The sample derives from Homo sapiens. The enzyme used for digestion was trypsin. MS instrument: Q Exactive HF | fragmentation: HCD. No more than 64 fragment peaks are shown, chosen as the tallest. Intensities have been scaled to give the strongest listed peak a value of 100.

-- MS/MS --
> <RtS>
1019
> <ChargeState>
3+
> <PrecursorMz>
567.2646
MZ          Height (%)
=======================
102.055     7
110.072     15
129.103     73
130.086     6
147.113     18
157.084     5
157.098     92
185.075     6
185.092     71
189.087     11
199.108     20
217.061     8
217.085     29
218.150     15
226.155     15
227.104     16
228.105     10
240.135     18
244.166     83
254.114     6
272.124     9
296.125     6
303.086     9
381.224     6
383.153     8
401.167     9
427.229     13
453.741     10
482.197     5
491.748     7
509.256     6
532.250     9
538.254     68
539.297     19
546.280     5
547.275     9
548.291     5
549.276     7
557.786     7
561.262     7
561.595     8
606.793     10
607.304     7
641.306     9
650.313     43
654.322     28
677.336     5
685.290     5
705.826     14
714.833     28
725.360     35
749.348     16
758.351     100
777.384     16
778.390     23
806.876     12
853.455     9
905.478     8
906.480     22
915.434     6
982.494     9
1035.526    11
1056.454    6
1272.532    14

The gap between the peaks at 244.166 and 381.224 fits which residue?
A difference of 137.058 is observed; it matches histidine (H), residue mass 137.059.

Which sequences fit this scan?
1) SPSESTEEKAN(deam)GTHPK: 99%

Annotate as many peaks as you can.
102.06 is imm(E); 110.07 is imm(H); 129.10 is y(1)-H2O; 130.09 is y(1)-NH3; 147.11 is y(1); 157.10 is a(2); 185.09 is b(2); 189.09 is int(ST); 226.16 is y(2)-H2O; 244.17 is y(2); 254.11 is b(3)-H2O; 272.12 is b(3); 381.22 is y(3); 383.15 is b(4)-H2O; 401.17 is b(4); 427.23 is y(8)++; 491.75 is y(9)++; 538.25 is y(15)+++; 539.30 is y(5); 561.26 is parent-H2O+++; 561.60 is parent-NH3+++; 606.79 is y(11)++; 641.31 is y(12)-H2O++; 650.31 is y(12)++; 654.32 is y(6); 705.83 is y(13)-H2O++; 714.83 is y(13)++; 725.36 is y(7); 749.35 is y(14)-H2O++; 758.35 is y(14)++; 806.88 is y(15)++; 853.46 is y(8); 982.49 is y(9)